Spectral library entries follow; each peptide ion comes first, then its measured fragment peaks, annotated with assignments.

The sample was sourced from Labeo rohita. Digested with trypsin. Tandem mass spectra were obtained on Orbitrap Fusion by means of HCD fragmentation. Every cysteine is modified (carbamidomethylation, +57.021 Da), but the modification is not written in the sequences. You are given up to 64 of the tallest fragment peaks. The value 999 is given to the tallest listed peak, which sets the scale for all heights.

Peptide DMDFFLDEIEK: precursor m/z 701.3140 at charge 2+
101.0702 114
102.0545 77 immonium E
120.0797 490 immonium F
128.7275 111
129.1009 310 y1-18
130.0844 118 y1-17
136.0743 389
138.7513 108
141.7453 121
146.4846 118
147.1119 278 y1
171.0752 345
172.0691 173
173.4603 433
173.4800 999
177.1005 349
197.1270 118
202.6815 144
219.0782 665 a2
223.0819 119
228.1313 120
235.1063 161
241.0756 157
243.1076 198
247.0722 287 b2
294.1782 365
296.1938 189
328.1124 178
328.1588 148
341.1060 195
358.1586 174 internal LDE
362.0975 495 b3
395.2631 211
494.2944 267
505.2648 136
607.3788 173
633.3066 193 y5
652.3962 223
746.3876 411 y6
770.4324 265
771.4192 166
772.4412 176
848.4459 206
849.4222 201
893.4536 290 y7
899.4974 232
950.4235 159
962.5113 177
979.4999 338
1010.5079 267
1027.5533 276
1040.5178 242 y8
1155.5363 191 y9
1156.5573 181
Probability: 99%

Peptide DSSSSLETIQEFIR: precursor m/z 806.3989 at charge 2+
120.0795 190 immonium F
129.1012 38
136.0746 41
147.1112 65
157.0592 87
158.0912 83 y1-17
173.4706 500
175.0697 122 a2
175.1177 171 y1
185.0541 80 b2-18
186.0852 66
195.0748 370
203.0645 141 b2
226.0805 66
243.1323 43 internal LE
244.0910 144
254.0750 124
260.0856 87
266.1580 44
270.1450 48
272.0855 247 b3-18
288.2000 82 y2
290.0954 40 b3
315.1450 107
326.1702 41
333.1524 52
341.1068 55
343.1390 37
359.1178 134 b4-18
410.1244 44
425.2624 40
427.1816 53
428.1391 142
435.2684 150 y3
446.1483 120 b5-18
495.2692 70
541.2244 75
559.2323 77 b6-18
564.3096 153 y4
577.2481 41
692.3665 443 y5
770.4207 44
787.4404 59 y6-18
789.3232 71 b8-18
873.9561 47
906.4964 680 y7
908.4443 40
914.3924 39
938.4799 62
939.4951 49
989.5367 195
1017.5234 107 y8-18
1019.5051 56
1034.5684 52
1035.5382 999 y8
1050.5726 45
1051.0413 68
1059.5326 47
1123.5356 41
1148.6226 384 y9
1150.6058 43
1235.6522 388 y10
1270.7125 94
1322.6837 159 y11
Probability: 99%

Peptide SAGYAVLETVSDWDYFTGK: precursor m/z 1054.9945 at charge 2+
120.0800 78 immonium F
129.1019 94 y1-18
136.0746 369 immonium Y
147.1114 112 y1
159.0751 139 b2
173.4749 836
193.0950 122 internal GY-28
201.1221 110 internal TV
204.1331 258 y2
216.0961 315 b3
221.0899 96 internal GY
235.1067 111 internal YA
287.1325 121
289.1515 78
292.1276 275 internal AGY
305.1800 389 y3
311.1677 85
326.1703 88
333.1499 82
334.1376 86
351.1637 398 a4
361.1479 309 b4-18
363.1606 121 internal AGYA
379.1586 214 b4
386.2049 91
391.1966 91 internal GYAV
404.1914 105
405.1698 119
415.1621 198
422.2007 256 a5
432.1852 771 b5-18
433.1955 175
450.1962 561 b5
452.2474 406 y4
504.1681 76 internal SDWD
504.2448 175
521.2699 265 a6
531.2509 355 b6-18
549.2629 392 b6
563.2792 123
615.3095 454 y5
628.3207 85
644.3331 89 b7-18
662.3467 125 b7
667.2322 91
730.3344 291 y6
746.3494 111
814.2933 80
874.4078 96
916.4096 530 y7
1031.4398 239 y8
1118.4684 999 y9
1217.5333 491 y10
1231.0958 105
1318.5793 735 y11
1347.6101 80
1370.7277 99
1429.6338 141
1447.6205 682 y12
1524.7008 93
1560.7039 800 y13
1659.7698 261 y14
1730.8213 118 y15
1731.8002 120
Probability: 99%